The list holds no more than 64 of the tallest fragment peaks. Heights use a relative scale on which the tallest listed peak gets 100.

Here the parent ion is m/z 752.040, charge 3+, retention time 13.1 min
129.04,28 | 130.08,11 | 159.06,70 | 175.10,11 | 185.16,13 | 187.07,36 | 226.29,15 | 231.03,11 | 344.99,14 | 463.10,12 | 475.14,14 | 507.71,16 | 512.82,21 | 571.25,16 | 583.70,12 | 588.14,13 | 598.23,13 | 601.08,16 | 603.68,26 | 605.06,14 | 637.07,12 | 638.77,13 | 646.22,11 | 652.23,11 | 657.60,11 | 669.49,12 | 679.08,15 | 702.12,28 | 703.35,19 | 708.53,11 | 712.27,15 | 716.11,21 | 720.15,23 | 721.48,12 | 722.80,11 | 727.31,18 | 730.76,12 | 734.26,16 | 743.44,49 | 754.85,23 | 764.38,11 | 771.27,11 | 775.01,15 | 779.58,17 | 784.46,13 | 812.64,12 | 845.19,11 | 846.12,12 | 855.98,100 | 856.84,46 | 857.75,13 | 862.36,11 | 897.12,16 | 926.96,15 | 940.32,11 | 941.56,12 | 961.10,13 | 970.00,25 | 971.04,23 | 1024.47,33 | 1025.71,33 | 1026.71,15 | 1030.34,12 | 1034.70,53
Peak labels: 1024.47 = y9, 764.38 = y15^2+, 855.98 = y17^2+ +PS, 941.56 = y19^2+ +GN, 970.00 = y20^2+ +G, 1034.70 = y21^2+ +E, 187.07 = b2 +SV, 721.48 = b16^2+, 159.06 = a2, 571.25 = y17^3+ or b13-18^2+
Assignment: SVEGGNPSSSIGSAPNTPQSRPK (90%)
PTMs: none; Calculated monoisotopic mass: 2253.0986 Da; Explained intensity: 29%; Bonds covered: 7 of 22; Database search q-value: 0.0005; Protein: Nuclear pore complex protein Nup98-Nup96 (Nup98-96, Q9VCH5); Protein positions: 699-721; Species: Drosophila melanogaster; Neutral mass: 2253.098 Da

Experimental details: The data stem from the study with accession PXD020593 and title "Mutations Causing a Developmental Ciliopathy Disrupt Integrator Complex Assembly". The study's record names Drosophila melanogaster and Homo sapiens. The sample: strain: S2. Peptides were produced with trypsin as the protease. Acquisition was done on Orbitrap Fusion. Fragment m/z values are accurate only to about 0.5.